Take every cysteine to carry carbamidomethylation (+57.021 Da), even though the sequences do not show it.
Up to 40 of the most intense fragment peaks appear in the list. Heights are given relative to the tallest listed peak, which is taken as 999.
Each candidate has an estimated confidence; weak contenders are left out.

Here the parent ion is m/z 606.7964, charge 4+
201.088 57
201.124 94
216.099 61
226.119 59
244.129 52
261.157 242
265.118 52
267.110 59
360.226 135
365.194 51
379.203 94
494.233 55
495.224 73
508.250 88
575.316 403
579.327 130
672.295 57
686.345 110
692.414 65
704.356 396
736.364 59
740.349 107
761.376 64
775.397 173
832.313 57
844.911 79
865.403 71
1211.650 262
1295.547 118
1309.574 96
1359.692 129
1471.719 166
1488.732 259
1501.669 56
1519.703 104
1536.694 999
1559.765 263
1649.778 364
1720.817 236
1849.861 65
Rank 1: VQHELEEAEERADIAESQVNK
Probability correct: 55%
Alternatives: LQHELDEAEERADIAESQVNK, 20%; IQHELDEAEERADIAESQVNK, 15%
Neutral mass: 2423.156 Da
Peaks accounted for under the best match: {"201.088": "int. EA", "216.099": "int. SQ", "244.129": "y2-NH3", "261.157": "y2", "267.110": "int. HE", "360.226": "y3", "365.194": "b3", "494.233": "b4", "508.250": "int. QHEL", "575.316": "y5", "686.345": "y6-H2O", "704.356": "y6", "736.364": "b6", "775.397": "y7", "844.911": "y15++", "865.403": "b7", "1359.692": "y12", "1488.732": "y13", "1536.694": "b13", "1559.765": "y14", "1649.778": "b14", "1720.817": "b15", "1849.861": "b16"}

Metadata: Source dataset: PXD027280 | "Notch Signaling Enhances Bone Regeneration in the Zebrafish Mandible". The material is from Danio rerio. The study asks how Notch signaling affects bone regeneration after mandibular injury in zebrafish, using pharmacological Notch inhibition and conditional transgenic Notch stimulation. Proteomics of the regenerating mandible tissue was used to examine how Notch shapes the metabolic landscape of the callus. Recorded for this sample: material: regenerating mandible tissue. The digestion used trypsin. Source instrument: Q Exactive HF. Fragment m/z values are singly charged equivalents where a charge could be assigned, and as recorded otherwise.